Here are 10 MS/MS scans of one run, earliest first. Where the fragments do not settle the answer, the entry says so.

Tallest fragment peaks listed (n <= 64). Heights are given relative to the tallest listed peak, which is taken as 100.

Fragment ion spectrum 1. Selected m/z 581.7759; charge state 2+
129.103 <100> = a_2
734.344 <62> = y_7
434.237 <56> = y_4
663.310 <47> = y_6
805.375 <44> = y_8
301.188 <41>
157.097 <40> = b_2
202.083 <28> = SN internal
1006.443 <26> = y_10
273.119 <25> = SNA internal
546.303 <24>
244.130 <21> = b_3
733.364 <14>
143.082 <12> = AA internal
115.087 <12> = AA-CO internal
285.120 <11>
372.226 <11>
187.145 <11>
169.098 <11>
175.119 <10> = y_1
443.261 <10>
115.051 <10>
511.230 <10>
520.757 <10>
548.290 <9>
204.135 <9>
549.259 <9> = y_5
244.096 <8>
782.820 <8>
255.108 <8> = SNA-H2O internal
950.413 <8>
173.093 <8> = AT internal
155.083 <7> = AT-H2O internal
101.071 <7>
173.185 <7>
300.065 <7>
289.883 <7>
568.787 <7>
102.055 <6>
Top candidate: GVSNAANN[+0.9840]SATR
Posterior probability: 0.90
Could also be: GVSNAAN[+0.9840]NSATR, 0.05
Localization is not certain.

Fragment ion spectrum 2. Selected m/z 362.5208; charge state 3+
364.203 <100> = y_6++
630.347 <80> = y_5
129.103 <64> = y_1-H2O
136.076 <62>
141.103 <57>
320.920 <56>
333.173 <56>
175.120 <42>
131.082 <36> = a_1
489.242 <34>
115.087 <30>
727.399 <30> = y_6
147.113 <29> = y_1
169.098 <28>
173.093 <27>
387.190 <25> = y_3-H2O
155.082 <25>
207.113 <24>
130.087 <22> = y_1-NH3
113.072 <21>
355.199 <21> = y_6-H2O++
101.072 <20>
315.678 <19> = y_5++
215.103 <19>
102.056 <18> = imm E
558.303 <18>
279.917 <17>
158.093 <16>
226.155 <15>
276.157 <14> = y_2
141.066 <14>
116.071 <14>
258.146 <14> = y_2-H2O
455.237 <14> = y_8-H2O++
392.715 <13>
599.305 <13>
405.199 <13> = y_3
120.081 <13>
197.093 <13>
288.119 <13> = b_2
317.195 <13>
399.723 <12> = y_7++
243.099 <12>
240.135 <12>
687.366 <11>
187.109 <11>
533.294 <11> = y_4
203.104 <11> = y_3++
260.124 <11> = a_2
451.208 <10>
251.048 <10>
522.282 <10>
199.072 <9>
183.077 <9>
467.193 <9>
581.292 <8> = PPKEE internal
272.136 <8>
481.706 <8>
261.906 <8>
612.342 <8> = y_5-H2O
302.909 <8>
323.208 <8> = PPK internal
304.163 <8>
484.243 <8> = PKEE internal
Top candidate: [+57.0215]-TEAPPKEEK
Posterior probability: 0.70
Could also be: none of these, 0.30

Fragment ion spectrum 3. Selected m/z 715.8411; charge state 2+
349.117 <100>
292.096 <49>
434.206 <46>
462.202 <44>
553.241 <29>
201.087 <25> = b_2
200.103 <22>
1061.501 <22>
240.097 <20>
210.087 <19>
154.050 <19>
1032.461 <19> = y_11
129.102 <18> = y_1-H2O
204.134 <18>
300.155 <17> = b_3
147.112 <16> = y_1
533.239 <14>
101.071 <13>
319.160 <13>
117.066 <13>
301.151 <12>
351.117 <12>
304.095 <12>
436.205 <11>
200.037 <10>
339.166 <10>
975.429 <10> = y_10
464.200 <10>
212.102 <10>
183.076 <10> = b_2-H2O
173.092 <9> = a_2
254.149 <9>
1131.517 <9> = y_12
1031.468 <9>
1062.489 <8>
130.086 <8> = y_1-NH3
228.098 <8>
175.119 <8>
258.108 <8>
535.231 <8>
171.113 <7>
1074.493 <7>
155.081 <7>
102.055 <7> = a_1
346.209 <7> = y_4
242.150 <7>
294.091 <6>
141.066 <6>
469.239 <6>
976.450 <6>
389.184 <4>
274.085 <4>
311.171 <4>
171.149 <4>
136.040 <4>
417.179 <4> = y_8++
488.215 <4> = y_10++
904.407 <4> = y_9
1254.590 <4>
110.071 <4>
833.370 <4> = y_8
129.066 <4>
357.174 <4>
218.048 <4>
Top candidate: EAVVGAADDAE[+57.0215]GAAK
Posterior probability: 0.30
Could also be: EAVVGAADD[+57.0215]AEGAAK, 0.25; EAVVGAAD[+57.0215]DAEGAAK, 0.20; none of these, 0.25
Localization is not certain.

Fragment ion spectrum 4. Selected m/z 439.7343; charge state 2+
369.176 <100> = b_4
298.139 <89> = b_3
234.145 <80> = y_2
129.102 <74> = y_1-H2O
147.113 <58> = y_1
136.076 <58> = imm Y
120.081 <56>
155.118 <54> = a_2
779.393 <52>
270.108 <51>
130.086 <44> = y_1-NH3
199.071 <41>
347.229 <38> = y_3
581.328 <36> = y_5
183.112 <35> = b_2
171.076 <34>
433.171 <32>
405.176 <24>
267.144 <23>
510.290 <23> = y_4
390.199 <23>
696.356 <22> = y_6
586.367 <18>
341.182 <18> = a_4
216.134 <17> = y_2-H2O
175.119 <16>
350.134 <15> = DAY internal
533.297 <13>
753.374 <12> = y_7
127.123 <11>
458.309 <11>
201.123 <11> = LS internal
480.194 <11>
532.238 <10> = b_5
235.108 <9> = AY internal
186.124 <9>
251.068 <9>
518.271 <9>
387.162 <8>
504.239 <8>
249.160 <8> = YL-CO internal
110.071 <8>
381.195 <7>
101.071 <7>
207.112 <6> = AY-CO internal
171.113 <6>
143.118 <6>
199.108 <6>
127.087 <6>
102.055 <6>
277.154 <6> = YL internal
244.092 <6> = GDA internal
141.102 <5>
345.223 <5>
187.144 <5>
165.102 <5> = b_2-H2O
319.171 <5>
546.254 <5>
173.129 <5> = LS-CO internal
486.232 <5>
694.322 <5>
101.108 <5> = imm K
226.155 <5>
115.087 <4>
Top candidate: [+26.0157]-VGDAYLSK
Posterior probability: 0.85
Could also be: none of these, 0.15

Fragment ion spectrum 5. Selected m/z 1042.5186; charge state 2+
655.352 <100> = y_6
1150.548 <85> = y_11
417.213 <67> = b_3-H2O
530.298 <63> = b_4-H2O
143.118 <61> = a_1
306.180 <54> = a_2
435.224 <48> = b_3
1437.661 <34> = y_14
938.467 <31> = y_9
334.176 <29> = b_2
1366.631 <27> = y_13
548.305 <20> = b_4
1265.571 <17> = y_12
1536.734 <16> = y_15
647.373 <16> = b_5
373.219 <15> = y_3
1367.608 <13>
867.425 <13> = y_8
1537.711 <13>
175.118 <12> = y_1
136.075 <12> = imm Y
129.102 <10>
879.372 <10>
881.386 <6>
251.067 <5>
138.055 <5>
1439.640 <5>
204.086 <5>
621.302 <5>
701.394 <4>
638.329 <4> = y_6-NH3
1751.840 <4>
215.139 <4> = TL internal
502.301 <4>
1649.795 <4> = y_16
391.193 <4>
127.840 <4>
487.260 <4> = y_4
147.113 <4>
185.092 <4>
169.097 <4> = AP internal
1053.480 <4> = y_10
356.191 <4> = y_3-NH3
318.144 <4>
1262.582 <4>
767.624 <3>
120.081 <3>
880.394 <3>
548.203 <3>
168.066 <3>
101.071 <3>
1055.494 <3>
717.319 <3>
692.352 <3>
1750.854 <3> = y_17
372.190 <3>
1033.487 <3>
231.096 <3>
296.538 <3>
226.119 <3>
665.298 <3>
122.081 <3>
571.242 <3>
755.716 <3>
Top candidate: [+57.0215]-LYTLVATDPDAPDPANPTR
Posterior probability: 0.75
Could also be: none of these, 0.25

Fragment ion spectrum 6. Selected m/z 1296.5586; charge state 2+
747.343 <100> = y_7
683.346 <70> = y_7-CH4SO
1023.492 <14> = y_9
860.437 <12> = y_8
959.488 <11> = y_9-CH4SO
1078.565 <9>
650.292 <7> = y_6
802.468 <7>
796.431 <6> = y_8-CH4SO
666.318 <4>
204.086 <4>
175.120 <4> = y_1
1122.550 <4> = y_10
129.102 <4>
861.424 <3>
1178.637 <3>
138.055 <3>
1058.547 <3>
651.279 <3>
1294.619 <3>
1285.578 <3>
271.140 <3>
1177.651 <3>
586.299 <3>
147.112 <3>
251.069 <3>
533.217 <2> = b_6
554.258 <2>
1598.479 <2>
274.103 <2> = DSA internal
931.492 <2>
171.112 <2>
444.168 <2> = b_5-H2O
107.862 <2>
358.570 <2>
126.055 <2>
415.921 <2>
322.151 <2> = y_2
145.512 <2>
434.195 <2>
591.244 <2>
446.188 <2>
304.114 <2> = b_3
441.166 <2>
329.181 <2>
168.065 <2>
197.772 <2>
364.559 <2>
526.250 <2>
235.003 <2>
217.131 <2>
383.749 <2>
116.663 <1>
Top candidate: STDSAAADEDDDLYVYLPPGSSM[+15.9949]R at M+1
Posterior probability: 0.85
Could also be: none of these, 0.15

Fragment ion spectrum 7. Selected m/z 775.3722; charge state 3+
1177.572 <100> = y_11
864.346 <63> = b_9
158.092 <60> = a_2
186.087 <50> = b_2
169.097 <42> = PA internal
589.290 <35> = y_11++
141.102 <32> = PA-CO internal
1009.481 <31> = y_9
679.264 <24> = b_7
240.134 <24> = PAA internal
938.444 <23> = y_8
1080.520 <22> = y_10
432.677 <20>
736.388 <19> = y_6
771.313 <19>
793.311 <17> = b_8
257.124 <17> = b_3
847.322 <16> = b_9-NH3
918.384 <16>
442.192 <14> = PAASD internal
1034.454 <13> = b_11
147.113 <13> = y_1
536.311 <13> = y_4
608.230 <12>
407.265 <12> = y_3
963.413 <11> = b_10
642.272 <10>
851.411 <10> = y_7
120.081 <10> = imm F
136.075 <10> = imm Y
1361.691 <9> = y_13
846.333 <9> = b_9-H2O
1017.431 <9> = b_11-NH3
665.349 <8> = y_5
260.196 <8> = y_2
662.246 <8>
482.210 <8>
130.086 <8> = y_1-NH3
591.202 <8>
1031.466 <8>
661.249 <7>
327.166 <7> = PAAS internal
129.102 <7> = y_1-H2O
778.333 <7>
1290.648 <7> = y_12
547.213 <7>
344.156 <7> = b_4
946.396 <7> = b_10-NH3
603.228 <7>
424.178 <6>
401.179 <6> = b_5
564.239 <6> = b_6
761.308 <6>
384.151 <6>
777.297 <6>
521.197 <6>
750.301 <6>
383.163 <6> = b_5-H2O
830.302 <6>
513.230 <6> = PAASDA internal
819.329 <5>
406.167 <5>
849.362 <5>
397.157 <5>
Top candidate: [+57.0215]-GAASGYDNAVALPAASDAEEFLK
Posterior probability: 0.45
Could also be: none of these, 0.55

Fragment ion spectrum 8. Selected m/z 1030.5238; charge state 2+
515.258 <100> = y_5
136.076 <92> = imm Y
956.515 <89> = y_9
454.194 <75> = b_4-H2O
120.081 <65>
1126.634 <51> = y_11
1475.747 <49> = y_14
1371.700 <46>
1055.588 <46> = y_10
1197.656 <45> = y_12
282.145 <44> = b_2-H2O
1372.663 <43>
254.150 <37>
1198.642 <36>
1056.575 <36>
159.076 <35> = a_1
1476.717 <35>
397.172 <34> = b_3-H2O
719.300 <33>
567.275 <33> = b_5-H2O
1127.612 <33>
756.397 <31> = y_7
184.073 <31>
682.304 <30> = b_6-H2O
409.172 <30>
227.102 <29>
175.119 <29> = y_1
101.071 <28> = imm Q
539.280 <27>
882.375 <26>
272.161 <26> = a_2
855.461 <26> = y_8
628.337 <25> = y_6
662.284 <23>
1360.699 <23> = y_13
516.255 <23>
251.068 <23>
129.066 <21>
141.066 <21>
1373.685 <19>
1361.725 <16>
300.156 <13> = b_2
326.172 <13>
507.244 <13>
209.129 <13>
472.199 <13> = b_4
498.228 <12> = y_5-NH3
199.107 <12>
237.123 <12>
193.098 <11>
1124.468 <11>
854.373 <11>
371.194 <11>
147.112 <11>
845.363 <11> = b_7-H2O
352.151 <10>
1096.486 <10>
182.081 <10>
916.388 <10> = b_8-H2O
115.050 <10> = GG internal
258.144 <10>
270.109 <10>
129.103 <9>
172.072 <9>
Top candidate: E[+57.0215]LDGIDYAAVTVQLPGGER
Posterior probability: 0.30
Could also be: none of these, 0.70

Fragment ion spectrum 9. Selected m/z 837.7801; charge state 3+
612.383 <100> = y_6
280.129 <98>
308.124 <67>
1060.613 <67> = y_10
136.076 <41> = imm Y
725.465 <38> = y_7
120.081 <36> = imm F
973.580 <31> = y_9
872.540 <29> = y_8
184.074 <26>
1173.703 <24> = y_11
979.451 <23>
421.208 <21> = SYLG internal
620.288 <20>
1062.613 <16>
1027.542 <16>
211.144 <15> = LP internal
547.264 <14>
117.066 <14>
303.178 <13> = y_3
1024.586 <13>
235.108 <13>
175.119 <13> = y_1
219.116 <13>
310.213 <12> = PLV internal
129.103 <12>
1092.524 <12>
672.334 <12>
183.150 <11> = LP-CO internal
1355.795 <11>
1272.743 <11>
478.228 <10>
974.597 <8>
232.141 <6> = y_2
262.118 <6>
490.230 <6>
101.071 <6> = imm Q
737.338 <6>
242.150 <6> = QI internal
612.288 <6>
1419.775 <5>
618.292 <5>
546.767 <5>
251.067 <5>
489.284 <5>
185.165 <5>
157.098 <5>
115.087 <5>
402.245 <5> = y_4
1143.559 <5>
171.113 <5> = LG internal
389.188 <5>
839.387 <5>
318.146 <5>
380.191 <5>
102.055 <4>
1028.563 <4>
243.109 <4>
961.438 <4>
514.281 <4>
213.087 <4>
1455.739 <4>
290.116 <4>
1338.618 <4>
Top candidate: ASYLGSATN[+0.9840]QIMVLSTFLPLVAGR at M+1
Posterior probability: 0.70
Could also be: ASYLGSATNQ[+0.9840]IMVLSTFLPLVAGR at M+1, 0.15; none of these, 0.15

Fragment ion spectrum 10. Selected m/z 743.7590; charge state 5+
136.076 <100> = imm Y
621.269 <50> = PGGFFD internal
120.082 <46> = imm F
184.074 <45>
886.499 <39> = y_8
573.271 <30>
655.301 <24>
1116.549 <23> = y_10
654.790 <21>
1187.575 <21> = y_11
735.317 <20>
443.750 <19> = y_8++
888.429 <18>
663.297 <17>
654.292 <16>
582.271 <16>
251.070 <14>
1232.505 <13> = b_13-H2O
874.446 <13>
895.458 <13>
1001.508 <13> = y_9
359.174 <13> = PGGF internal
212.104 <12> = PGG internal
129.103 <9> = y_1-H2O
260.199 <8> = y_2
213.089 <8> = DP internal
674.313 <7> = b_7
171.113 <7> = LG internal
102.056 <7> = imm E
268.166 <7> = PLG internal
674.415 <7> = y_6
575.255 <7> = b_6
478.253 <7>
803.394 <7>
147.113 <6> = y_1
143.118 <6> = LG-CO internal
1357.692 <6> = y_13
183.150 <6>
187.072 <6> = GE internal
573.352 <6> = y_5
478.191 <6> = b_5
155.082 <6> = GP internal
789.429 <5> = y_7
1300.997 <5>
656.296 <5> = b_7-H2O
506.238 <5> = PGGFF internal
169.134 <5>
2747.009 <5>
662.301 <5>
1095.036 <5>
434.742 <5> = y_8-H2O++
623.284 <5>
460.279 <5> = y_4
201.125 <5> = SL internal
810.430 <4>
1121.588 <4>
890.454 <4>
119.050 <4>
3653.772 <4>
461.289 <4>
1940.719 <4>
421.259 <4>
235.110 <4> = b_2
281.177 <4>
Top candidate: YAGEGPVETSGDSLYPGGFFDPLGLADDPDTLAELK at M+1
Posterior probability: 0.90
Could also be: none close

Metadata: Organism of origin: Chlorella vulgaris. Sample conditions: material: whole cells; treatment: spark discharge; extract: pellet; time: directly processed. Enzymatic digestion was performed using trypsin. Measured on Q Exactive (HCD).